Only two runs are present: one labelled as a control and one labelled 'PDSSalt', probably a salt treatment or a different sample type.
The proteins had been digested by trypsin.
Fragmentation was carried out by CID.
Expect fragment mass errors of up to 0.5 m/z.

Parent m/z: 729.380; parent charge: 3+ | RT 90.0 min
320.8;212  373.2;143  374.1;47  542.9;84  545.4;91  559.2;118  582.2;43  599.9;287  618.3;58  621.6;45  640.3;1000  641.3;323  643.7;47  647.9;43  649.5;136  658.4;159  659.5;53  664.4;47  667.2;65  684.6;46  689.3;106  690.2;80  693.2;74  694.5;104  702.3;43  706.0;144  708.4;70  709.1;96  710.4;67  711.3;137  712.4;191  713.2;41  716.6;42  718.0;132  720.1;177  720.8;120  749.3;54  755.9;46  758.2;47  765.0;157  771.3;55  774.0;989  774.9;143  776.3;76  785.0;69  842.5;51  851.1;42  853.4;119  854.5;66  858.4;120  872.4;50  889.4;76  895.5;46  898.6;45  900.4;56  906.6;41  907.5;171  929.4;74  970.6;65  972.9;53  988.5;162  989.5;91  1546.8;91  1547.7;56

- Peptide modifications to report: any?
  Yes. Reportable: carbamidomethylation on C11.

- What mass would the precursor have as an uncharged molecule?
  2185.118 Da, from (m/z − 1.00728) × 3.

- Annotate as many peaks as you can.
  y6(2+) = 320.8 | y3 = 373.2 | y3 M+1 = 374.1 | y10(2+) or b10-H2O(2+) = 542.9 | y11(2+) = 599.9 | b5 = 618.3 | y6 = 640.3 | y6 M+1 = 641.3 | y12(2+) = 649.5 | b12-H2O(2+) = 658.4 | b12(2+) = 667.2 | b6 = 689.3 | y13(2+) = 706.0 | y14(2+) = 749.3 | b7-H2O = 758.2 | b14-H2O(2+) = 765.0 | b14(2+) = 774.0 | b7 = 776.3 | y15(2+) = 785.0 | b16(2+) = 851.1 | y8 = 853.4 | y8 M+1 = 854.5 | y16(2+) = 858.4 | b8 = 889.4 | b17(2+) or y9-NH3 = 907.5 | b9 = 988.5 | b9 M+1 = 989.5 | b14 = 1546.8 | b14 M+1 = 1547.7

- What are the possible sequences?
  ELDLFASLVNC[+57.0215]ANVPGLPTR, 99%

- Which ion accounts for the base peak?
  m/z 640.3 is labelled y6, which refers to the last 6 residues (PGLPTR), charge 1+.

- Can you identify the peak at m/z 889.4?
  Peak m/z 889.4 -> b8: the first 8 residues (ELDLFASL), charge 1+.